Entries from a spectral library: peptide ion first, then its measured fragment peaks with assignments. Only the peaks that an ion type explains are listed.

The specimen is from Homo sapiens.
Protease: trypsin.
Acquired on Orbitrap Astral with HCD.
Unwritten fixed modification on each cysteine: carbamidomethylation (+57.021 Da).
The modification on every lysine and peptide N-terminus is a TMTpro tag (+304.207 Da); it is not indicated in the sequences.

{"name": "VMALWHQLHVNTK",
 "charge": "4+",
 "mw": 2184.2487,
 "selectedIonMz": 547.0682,
 "m_z": [110.071, 159.091, 266.123, 305.213, 324.145, 379.210, 404.282, 451.321, 451.777, 452.204, 521.795, 535.323, 552.368, 563.335, 578.366, 585.821, 606.359, 640.873, 642.366, 649.380, 666.411, 691.451, 710.896, 719.442, 733.912, 765.484, 902.544, 905.522],
 "int": [1.00, 0.71, 0.16, 0.31, 0.09, 0.16, 0.31, 0.36, 0.05, 0.13, 0.25, 0.47, 0.32, 0.10, 0.06, 0.65, 0.59, 0.11, 0.28, 0.14, 0.40, 0.13, 0.12, 0.56, 0.08, 0.14, 0.13, 0.20],
 "annotation": ["immonium H", "immonium W", "internal HQ", "whole tag", "internal WH", "internal HQL", "b1", "y1", "y5^2+", "internal WHQ", "b6^2+", "b2", "y2", "y7-H2O^2+", "a3", "b7^2+", "b3", "y8^2+", "b8^2+", "y3-NH3", "y3", "a4", "b9^2+", "b4", "y9^2+", "y4", "y5", "b5"]}
Reliability: 99%

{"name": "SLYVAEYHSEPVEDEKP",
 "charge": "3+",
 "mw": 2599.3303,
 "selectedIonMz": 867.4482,
 "m_z": [110.071, 136.075, 169.134, 197.128, 225.098, 301.130, 305.215, 548.368, 559.300, 634.339, 640.402, 668.394, 668.840, 677.409, 677.851, 733.365, 739.467, 742.369, 767.465, 838.501, 921.478, 939.547, 967.537, 1002.541, 1117.614, 1130.605, 1228.636],
 "int": [1.00, 0.29, 0.16, 0.11, 0.09, 0.11, 0.30, 0.19, 0.07, 0.17, 0.10, 0.40, 0.18, 0.09, 0.19, 0.11, 0.10, 0.14, 0.36, 0.22, 0.09, 0.11, 0.65, 0.18, 0.24, 0.27, 0.14],
 "annotation": ["immonium H", "immonium Y", "internal PV-CO", "internal PV", "internal HS", "internal YH", "whole tag", "y2", "y7^2+", "b8^2+", "a3", "b3", "b9-H2O^2+", "y3", "b9^2+", "b10-H2O^2+", "a4", "b10^2+", "b4", "b5", "y5", "a6", "b6", "y6-H2O", "y7", "b7", "y8-H2O"]}
Reliability: 99%

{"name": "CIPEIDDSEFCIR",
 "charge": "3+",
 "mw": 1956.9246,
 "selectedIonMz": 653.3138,
 "m_z": [120.080, 175.118, 199.107, 227.101, 229.118, 246.126, 274.121, 288.201, 305.214, 344.145, 364.149, 431.211, 437.252, 448.234, 455.213, 465.245, 550.332, 578.272, 578.328, 595.299, 647.306, 724.347, 776.432, 804.422, 811.373, 917.514, 926.398, 1041.430, 1154.514, 1265.544, 1283.551],
 "int": [0.07, 0.29, 0.26, 0.36, 0.07, 0.05, 0.05, 0.05, 0.05, 0.04, 0.05, 0.07, 0.11, 0.06, 0.11, 1.00, 0.25, 0.05, 0.82, 0.39, 0.06, 0.10, 0.04, 0.57, 0.32, 0.04, 0.29, 0.40, 0.12, 0.13, 0.12],
 "annotation": ["immonium F", "y1", "internal PE-CO", "internal PE", "internal ID", "internal CI-CO", "internal CI", "y2", "whole tag", "internal IDD", "internal SEF", "y3-NH3", "a1", "y3", "internal PEID", "b1", "a2", "y4-NH3", "b2", "y4", "parent-H2O^3+", "y5", "a4", "b4", "y6", "b5", "y7", "y8", "y9", "y10-H2O", "y10"]}
Reliability: 99%